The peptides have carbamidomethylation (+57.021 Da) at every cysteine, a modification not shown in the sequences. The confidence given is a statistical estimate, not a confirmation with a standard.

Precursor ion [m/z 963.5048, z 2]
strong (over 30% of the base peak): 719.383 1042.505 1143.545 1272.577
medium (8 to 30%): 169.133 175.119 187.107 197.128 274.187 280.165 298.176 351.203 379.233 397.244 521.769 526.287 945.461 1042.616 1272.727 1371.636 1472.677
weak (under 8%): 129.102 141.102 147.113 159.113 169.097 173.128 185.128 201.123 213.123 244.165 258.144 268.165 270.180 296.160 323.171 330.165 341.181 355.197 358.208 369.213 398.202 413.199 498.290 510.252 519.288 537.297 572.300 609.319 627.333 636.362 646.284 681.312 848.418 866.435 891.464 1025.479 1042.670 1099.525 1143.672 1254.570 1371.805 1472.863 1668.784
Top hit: SVAPVTVETPPEPGATAFR
Assignment confidence: confident
Modifications: none | Formula: C86H136N22O28 | Calculated mass: 1924.9894 Da | Error: +2.9 ppm | Share of listed intensity explained: 15% | Bond coverage: 7 of 18 | Protein match: Docking protein 1 (DOK1, Q99704) | Location: 72-90 | Measured neutral mass: 1924.995 Da
Identified fragments:
159.113 a2
169.097 b2-H2O
175.119 y1
187.107 b2
258.144 b3
355.197 b4
521.769 y10(2+)
537.297 b6-H2O
719.383 y7
848.418 y8

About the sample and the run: The sample under study is from Homo sapiens. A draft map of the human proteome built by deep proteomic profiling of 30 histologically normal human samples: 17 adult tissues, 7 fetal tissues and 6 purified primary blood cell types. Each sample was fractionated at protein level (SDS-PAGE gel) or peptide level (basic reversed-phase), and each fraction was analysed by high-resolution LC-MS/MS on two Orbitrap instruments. Experimental condition: clinical group: histologically normal; time: adult; material: CD8+ T cells; extract: basic reversed-phase peptide fractionation; method: basic reversed-phase fractionation, LTQ Orbitrap Elite; fraction: 05. Fragmentation type: HCD.